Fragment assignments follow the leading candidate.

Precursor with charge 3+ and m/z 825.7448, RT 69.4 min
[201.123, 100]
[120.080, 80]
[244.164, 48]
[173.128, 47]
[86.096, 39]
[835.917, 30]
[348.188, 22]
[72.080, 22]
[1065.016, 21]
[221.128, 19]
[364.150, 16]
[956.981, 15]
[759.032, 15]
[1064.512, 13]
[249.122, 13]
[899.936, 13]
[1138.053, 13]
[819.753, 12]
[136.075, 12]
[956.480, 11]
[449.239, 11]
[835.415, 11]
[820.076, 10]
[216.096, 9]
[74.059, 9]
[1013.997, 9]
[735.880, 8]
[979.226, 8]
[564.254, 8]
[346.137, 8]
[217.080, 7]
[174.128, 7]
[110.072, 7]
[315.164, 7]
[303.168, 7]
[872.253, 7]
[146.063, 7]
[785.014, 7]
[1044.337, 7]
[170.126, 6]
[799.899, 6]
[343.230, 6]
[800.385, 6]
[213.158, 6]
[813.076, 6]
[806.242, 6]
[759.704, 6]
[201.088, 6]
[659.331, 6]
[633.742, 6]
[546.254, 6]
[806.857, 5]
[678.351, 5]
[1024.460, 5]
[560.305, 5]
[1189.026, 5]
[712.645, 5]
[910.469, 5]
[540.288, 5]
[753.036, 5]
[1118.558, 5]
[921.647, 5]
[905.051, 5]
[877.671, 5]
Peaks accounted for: 201.123: b2, 120.080: imm(F), 244.164: y2, 173.128: a2, 86.096: imm(L/I), 348.188: b3, 72.080: imm(V), 1065.016: y19²⁺ iso1, 221.128: int FT-CO, 364.150: int FTD, 956.981: y17²⁺ iso1, 759.032: y20³⁺, 1064.512: y19²⁺, 249.122: int FT, 899.936: y16²⁺, 1138.053: y20²⁺, 819.753: prec-H2O³⁺, 956.480: y17²⁺, 449.239: b4, 835.415: y15²⁺, 820.076: prec-NH3³⁺, 74.059: y1²⁺, 1013.997: y18²⁺, 564.254: b5, 346.137: int FTD-H2O, 217.080: int TD, 110.072: imm(H), 799.899: y14²⁺, 343.230: y3, 213.158: int VL, 659.331: b6-H2O, 546.254: b5-H2O, 678.351: y12²⁺
Match: SLFTDLEAENDVLHC[Carbamidomethyl]VAFAVPK [confident]
Molecular formula: C111H171N27O35S
Intensity explained: 74%
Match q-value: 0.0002
Measured neutral mass: 2474.213 Da

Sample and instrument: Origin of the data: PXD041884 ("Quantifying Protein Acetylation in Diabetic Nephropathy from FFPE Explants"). The sample originates from Homo sapiens. Recorded for this sample: material: kidney explant tissue (formalin-fixed paraffin-embedded); clinical group: non-diabetic control. Peptides were produced with trypsin as the protease. The instrument in this experiment was 6550 iFunnel Q-TOF LC/MS; ions were fragmented by CID.